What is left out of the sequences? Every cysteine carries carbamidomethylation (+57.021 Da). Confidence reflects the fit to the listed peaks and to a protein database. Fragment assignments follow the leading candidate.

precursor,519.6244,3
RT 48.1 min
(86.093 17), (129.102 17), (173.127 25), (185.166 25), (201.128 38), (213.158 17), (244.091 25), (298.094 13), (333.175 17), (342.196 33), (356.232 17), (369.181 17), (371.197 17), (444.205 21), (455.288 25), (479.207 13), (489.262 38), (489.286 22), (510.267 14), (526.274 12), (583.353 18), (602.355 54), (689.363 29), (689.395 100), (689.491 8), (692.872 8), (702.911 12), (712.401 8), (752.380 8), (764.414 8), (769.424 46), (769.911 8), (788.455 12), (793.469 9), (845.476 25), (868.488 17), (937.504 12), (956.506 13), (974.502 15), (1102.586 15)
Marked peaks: 489.262 -> y4; 602.355 -> y5 +L; 689.395 -> y6 +S; 788.455 -> y7 +V; 845.476 -> y8 +G; 974.502 -> y9 +E; 1102.586 -> y10 +Q; 213.158 -> b2 +LV; 342.196 -> b3 +E; 455.288 -> b4 +L; 583.353 -> b5 +Q; 712.401 -> b6 +E; 769.424 -> b7 +G; 868.488 -> b8 +V; 129.102 -> y1-H2O; 356.232 -> y3-H2O; 956.506 -> y9-H2O; 752.380 -> b7-NH3; 937.504 -> b9-H2O; 185.166 -> a2; 173.127 -> internal SL-CO; 201.128 -> internal SL; 244.091 -> internal DQ; 371.197 -> internal ELQ; 444.205 -> internal SLDQ
Proposed sequence: LVELQEGVSLDQVK (0.99)
Formula: C68H117N17O24
Calculated monoisotopic mass: 1555.8457 Da
Explained intensity: 75%
Bond coverage: 9 of 13
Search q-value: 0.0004
Protein match: Succinyl-CoA:3-ketoacid coenzyme A transferase subunit B (scoB, P56007)
Position in protein: 183-196
Species: Helicobacter pylori
Precursor neutral mass: 1555.851 Da

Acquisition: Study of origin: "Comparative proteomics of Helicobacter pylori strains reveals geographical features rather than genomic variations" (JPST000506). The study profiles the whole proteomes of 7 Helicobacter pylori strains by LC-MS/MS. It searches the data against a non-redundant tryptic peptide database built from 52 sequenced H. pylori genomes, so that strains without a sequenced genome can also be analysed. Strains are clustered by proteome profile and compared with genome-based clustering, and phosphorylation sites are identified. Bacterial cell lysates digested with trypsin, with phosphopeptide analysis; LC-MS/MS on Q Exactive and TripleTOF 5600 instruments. The sample: organism: Helicobacter pylori. Digestion protease: trypsin.